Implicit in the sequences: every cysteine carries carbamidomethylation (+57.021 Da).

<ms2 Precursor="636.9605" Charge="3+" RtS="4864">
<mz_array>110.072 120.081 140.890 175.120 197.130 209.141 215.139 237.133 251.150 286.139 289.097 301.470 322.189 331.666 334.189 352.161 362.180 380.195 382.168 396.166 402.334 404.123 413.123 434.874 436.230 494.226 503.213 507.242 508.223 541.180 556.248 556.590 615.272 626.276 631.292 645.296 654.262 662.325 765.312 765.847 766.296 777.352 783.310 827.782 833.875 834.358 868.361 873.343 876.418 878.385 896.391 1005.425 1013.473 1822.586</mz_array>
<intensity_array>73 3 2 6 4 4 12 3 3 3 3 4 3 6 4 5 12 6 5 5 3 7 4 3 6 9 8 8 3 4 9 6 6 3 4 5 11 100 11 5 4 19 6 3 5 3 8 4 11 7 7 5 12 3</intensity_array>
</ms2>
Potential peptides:
#1 ELHCDQLHVDPENFR	near certain, 99%
PTMs: only the fixed ones; Elemental formula: C81H121N25O27S; Error: +0.6 ppm; Matched intensity: 75%; Bonds covered: 10 of 14; Measured neutral mass: 1907.860 Da; Specificity: one end was not made by the enzyme; Order not fixed by the main ion series: E1-L2, C4-Q6, P11-E12
Fragment assignments: 110.072 is H immonium; 120.081 is F immonium; 175.120 is y1; 209.141 is int HV-CO; 215.139 is a2; 237.133 is int HV; 251.150 is int LH; 322.189 is y2; 331.666 is y5²⁺; 352.161 is int HVD; 362.180 is b3-H2O; 380.195 is b3; 404.123 is int CDQ; 413.123 is int HCD; 436.230 is y3; 507.242 is y8²⁺; 508.223 is b8-H2O²⁺; 541.180 is int HCDQ; 556.248 is y13³⁺; 615.272 is b10-H2O²⁺; 631.292 is parent-NH3³⁺; 645.296 is y5-NH3; 662.325 is y5; 777.352 is y6; 783.310 is b6; 833.875 is y13²⁺; 876.418 is y7; 878.385 is b7-H2O; 896.391 is b7; 1013.473 is y8

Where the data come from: The biological material was derived from Sus scrofa domesticus. Enzyme used for proteolysis: trypsin. Mass spectrometer Q Exactive HF, fragmentation HCD.